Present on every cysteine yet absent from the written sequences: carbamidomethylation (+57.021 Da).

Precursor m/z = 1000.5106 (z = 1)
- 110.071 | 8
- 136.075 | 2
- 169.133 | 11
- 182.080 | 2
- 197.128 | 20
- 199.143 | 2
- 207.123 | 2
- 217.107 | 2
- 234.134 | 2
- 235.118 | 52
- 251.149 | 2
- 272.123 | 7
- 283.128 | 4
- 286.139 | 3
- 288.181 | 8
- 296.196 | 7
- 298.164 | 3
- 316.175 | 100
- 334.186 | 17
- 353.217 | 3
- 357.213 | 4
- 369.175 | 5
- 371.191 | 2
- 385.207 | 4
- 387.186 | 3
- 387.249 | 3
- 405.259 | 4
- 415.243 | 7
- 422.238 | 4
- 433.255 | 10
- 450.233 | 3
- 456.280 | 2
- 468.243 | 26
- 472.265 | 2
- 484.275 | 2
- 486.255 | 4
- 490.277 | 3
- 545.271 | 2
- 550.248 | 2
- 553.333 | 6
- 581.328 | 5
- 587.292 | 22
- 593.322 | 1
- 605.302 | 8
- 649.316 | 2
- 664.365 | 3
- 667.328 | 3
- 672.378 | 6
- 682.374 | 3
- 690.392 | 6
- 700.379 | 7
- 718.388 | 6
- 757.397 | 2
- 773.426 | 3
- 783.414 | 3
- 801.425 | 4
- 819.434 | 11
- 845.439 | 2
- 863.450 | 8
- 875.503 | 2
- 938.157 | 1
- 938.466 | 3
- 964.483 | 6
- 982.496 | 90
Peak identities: immonium H (110.071), immonium Y (136.075), int(PV-CO) (169.133), y(1) (182.080), int(PV) (197.128), int(VV) (199.143), a(2) (207.123), b(2) (235.118), int(VGD) (272.123), y(2) (283.128), int(GDL) (286.139), int(PVV) (296.196), b(3) (334.186), int(PVVG) (353.217), int(VVGD) (371.191), int(VGDL) (385.207), int(GDLT) (387.186), a(4) (405.259), b(4)-H2O (415.243), b(4) (433.255), int(PVVGD) (468.243), b(5)-H2O (472.265), b(5) (490.277), y(5)-H2O (550.248), int(PVVGDL) (581.328), b(6)-H2O (587.292), b(6) (605.302), y(6)-H2O (649.316), y(6) (667.328), a(7) (690.392), b(7)-H2O (700.379), b(7) (718.388), b(8)-H2O (801.425), b(8) (819.434), y(8)-H2O (845.439), y(8) (863.450), parent-H2O (982.496)
Candidates:
- HPVVGDLTY | confident
Monoisotopic mass: 999.5025 Da; Mass error: +0.8 ppm; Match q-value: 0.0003

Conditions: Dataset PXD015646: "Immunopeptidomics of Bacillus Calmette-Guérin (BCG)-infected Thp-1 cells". Recorded for this sample: organism: Homo sapiens infected with Mycobacterium bovis BCG; strain: THP-1; material: macrophage-like cells (PMA-differentiated); treatment: infection with BCG-GFP; extract: HLA class I-bound peptides (W6/32 immunoprecipitation); fraction: pooled odd HPLC fractions. The experiment did not involve protease digestion of the sample. The mass spectrometer was Orbitrap Fusion Lumos.